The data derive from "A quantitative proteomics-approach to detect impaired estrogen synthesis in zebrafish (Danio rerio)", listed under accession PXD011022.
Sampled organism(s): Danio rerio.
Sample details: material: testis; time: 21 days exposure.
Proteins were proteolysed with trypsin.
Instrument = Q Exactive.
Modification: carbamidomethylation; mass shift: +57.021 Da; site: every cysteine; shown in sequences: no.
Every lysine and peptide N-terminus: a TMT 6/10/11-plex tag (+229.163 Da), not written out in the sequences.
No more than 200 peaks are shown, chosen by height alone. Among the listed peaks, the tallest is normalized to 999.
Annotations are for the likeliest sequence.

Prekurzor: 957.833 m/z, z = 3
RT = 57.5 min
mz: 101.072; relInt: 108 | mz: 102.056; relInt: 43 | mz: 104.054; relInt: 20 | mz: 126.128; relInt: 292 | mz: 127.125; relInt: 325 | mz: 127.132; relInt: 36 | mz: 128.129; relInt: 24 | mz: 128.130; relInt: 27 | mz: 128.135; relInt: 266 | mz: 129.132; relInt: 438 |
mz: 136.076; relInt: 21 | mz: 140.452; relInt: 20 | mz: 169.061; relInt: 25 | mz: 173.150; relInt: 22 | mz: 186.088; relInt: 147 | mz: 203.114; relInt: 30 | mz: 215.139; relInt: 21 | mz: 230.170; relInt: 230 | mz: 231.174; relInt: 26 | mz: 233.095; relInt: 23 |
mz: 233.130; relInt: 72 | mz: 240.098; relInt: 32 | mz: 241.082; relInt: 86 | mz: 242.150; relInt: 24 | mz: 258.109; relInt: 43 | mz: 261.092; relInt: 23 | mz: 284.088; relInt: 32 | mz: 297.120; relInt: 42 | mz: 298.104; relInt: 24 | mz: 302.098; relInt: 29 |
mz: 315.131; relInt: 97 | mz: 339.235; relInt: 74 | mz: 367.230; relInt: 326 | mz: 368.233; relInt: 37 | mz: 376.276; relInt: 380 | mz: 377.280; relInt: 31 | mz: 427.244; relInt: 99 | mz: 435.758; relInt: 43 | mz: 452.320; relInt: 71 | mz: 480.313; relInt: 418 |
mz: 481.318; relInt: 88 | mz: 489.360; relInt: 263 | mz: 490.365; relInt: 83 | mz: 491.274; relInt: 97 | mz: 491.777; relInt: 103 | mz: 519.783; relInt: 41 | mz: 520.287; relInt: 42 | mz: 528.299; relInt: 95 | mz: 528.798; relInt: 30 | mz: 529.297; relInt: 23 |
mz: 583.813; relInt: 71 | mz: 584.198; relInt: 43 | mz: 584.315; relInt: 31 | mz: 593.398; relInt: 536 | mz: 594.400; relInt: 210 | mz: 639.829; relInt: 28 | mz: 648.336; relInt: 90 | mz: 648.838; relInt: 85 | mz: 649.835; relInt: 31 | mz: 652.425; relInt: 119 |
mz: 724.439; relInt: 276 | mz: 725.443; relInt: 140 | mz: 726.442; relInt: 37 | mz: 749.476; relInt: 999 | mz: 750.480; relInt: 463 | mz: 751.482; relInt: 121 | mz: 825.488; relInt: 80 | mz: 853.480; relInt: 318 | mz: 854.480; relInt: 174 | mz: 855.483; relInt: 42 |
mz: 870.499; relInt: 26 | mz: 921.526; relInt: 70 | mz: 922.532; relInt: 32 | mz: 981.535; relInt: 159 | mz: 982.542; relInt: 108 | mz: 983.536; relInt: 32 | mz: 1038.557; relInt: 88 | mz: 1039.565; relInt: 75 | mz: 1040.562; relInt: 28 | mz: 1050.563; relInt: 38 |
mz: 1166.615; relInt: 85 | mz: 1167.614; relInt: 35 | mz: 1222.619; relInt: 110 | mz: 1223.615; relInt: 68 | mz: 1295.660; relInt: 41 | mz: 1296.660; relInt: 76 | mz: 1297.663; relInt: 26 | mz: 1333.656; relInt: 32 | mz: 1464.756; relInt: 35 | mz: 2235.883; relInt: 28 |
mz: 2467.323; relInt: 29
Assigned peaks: y1 = 376.276, y2 = 489.360, y3 = 652.425, y4 = 749.476, y6 = 921.526, y7 = 1050.563, y9 = 1222.619, b1 = 367.230, b2 = 480.313, b3 = 593.398, b4 = 724.439, b5 = 853.480, b5^2 = 427.244, b6 = 981.535, b6^2 = 491.274, b7 = 1038.557, b7^2 = 519.783, b8 = 1166.615, b8^2 = 583.813, b9 = 1295.660, b9^2 = 648.336, y10-NH3 = 1333.656, a1 = 339.235, a2 = 452.320, a5 = 825.488, int QG = 186.088, int ME-CO = 233.095, int EQ-H2O = 240.098, int LQ = 242.150, int EQ = 258.109, int ME = 261.092, int GDE-H2O = 284.088, int EQG-H2O = 297.120, int GDE = 302.098, int EQG = 315.131, Imm-Q = 101.072, Imm-E = 102.056, Imm-M = 104.054, Imm-Y = 136.076, tag ion = 230.170, reporter = 126.128, reporter = 127.125, reporter = 127.132, reporter = 128.129, reporter = 128.130, reporter = 128.135, reporter = 129.132, tag ion M+1 = 231.174, b1 M+1 = 368.233, y1 M+1 = 377.280, b2 M+1 = 481.318, y2 M+1 = 490.365, b6^2 M+1 = 491.777, b7^2 M+1 = 520.287, b8^2 M+1 = 584.315, b3 M+1 = 594.400, b9^2 M+1 = 648.838, b4 M+1 = 725.443, b4 M+2 = 726.442, y4 M+1 = 750.480, y4 M+2 = 751.482, b5 M+1 = 854.480, b5 M+2 = 855.483, y6 M+1 = 922.532, b6 M+1 = 982.542, b7 M+1 = 1039.565, b7 M+2 = 1040.562, b8 M+1 = 1167.614, y9 M+1 = 1223.615
Top hit: HIIMEQGQEILQGDEGDPYLK
Confidence: 99%
Elemental formula: C121[13C]8H205N29[15N]2O40S
Calculated monoisotopic mass: 2870.4890 Da
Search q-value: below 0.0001
Protein match: Cofilin-1 (cfl1, Q6TH32)
Protein positions: 47-67
Neutral mass: 2870.477 Da